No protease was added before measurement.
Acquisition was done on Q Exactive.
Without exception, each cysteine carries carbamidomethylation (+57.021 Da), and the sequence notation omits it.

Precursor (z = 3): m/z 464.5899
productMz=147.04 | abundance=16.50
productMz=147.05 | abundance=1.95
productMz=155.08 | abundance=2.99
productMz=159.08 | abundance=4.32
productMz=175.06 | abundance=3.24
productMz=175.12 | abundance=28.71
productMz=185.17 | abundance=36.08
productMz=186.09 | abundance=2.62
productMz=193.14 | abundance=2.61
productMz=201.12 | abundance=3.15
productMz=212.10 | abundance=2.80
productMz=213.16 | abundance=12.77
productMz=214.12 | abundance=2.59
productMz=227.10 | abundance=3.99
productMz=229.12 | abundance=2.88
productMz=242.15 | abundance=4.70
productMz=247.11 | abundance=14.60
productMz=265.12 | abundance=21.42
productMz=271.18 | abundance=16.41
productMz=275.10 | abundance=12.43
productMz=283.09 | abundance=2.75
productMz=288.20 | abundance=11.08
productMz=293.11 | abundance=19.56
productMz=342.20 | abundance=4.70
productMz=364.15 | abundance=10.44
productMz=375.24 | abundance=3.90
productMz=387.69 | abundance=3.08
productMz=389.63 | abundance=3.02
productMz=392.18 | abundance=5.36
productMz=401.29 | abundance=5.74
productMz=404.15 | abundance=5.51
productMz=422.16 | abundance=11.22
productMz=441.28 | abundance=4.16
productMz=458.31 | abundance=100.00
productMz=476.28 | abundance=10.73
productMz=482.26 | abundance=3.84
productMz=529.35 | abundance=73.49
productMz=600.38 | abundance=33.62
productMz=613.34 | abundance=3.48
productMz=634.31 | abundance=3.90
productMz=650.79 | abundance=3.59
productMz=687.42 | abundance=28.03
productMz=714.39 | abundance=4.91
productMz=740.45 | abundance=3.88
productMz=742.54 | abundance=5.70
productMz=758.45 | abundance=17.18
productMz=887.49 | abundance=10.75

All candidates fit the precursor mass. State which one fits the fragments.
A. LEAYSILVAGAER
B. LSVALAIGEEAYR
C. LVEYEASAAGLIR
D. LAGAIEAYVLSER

LVEYEASAAGLIR, listed as C. Matching the b and y ions to the spectrum gives 1 for A, 2 for B, 12 for C and 2 for D.

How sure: 99%
Identified fragments: 159.08 (internal AS); 175.12 (y1); 185.17 (a2); 201.12 (internal VE-CO); 213.16 (b2); 229.12 (internal VE); 242.15 (internal AGL); 265.12 (internal EY-CO); 271.18 (y2-NH3); 275.10 (internal EY-H2O); 288.20 (y2); 293.11 (internal EY); 342.20 (b3); 364.15 (internal YEA); 392.18 (internal VEY); 401.29 (y3); 404.15 (internal EYE-H2O); 422.16 (internal EYE); 441.28 (y4-NH3); 458.31 (y4); 529.35 (y5); 600.38 (y6); 634.31 (b5); 687.42 (y7); 740.45 (y8-H2O); 758.45 (y8); 887.49 (y9)